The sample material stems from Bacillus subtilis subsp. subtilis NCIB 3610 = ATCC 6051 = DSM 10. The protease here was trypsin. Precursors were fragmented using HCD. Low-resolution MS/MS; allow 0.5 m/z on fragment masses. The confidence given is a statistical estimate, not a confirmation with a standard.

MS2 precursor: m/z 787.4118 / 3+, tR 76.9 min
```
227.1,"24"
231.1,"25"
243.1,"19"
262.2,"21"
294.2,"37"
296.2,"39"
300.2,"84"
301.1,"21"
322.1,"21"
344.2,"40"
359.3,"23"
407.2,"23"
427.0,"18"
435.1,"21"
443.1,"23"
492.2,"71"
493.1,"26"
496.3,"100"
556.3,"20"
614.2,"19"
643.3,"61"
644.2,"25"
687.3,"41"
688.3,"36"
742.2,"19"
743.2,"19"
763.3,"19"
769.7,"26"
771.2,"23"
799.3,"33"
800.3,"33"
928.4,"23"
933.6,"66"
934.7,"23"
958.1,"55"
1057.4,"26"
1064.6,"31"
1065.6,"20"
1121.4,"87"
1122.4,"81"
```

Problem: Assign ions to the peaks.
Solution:
- y2, 262.2
- b3, 300.2
- y5++ or b6++, 322.1
- y4, 496.3
- y11++, 614.2
- y5 or b6, 643.3
- y7, 799.3
- y8, 928.4
- y9, 1057.4

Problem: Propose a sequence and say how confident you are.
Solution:
1. GLEFPVVFLMGLEEGVFPHSR, confident

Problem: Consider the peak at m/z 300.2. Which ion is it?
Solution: The m/z 300.2 peak is b3, meaning the first 3 residues (GLE), charge 1+.

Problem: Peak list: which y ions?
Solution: y2, y4, y7, y8, y9 and y11.

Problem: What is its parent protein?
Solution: ATP-dependent DNA helicase PcrA (pcrA, O34580), residues 570 to 590.